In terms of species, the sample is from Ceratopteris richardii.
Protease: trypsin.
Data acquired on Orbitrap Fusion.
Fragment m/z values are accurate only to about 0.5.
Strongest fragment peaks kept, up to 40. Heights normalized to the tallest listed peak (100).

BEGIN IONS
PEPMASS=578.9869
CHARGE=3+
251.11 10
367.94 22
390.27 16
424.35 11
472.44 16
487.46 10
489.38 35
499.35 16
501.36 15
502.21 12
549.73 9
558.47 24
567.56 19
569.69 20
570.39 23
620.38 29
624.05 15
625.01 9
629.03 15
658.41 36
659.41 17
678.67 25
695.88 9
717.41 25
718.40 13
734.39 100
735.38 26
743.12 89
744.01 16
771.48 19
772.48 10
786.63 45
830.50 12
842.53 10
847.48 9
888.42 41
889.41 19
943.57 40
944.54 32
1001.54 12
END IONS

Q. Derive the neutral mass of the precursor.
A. 1733.939 Da, the result of (m/z minus 1.00728) times 3.

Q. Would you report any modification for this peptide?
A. No modifications to list.

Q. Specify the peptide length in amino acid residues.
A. 16 residues.

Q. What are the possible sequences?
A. YSEVKPALINMVTAAK
Probability correct: 99%
Alternatives: none

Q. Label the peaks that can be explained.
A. 734.39 y7, 743.12 y14++, 786.63 y15++, 888.42 b8, 943.57 y9-NH3, 489.38 y5, 620.38 y6, 735.38 y7 isotope, 678.67 y13++, 717.41 y7-NH3, 558.47 b10++, 367.94 y7++, 889.41 b8 isotope, 390.27 y4, 629.03 y12++, 624.05 b11++, 501.36 b9++, 718.40 y7-NH3 isotope, 1001.54 b9, 830.50 y8-NH3, 424.35 y8++, 251.11 b2, 847.48 y8